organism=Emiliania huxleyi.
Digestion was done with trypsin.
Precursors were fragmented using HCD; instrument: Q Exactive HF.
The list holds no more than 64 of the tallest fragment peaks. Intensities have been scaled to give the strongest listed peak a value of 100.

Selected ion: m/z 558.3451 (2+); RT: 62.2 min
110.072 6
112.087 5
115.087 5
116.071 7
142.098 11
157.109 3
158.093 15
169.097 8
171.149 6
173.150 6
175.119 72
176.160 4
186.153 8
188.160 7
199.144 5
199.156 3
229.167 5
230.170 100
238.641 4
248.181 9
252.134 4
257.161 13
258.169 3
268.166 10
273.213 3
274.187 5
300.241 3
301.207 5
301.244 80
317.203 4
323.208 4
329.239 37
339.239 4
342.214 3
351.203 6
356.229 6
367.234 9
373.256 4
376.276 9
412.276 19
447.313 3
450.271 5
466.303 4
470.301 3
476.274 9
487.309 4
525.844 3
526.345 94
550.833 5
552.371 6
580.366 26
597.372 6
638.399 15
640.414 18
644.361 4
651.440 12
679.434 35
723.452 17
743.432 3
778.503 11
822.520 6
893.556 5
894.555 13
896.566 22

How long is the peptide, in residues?
Length: 8 residues.

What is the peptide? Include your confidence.
[+229.1629]-VM[+15.9949]PAVVVR
ID confidence: 99%

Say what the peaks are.
mz,ion
112.087,R-NH3 immonium
157.109,y(1)-H2O
158.093,y(1)-NH3
175.119,y(1)
230.170,tag ion
257.161,y(2)-NH3
268.166,int PAV
274.187,y(2)
301.244,a(1)
329.239,b(1)
356.229,y(3)-NH3
367.234,int PAVV
373.256,y(3)
412.276,b(2)-CH4SO
466.303,int PAVVV
476.274,b(2)
526.345,parent-CH4SO++
580.366,b(4)-CH4SO
640.414,y(6)
644.361,b(4)
679.434,b(5)-CH4SO
723.452,y(7)-CH4SO
743.432,b(5)
778.503,b(6)-CH4SO

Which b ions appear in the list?
b1, b2, b4 and b5.

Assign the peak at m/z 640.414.
mz=640.414; ion=y(6); description=the last 6 residues (PAVVVR), charge 1+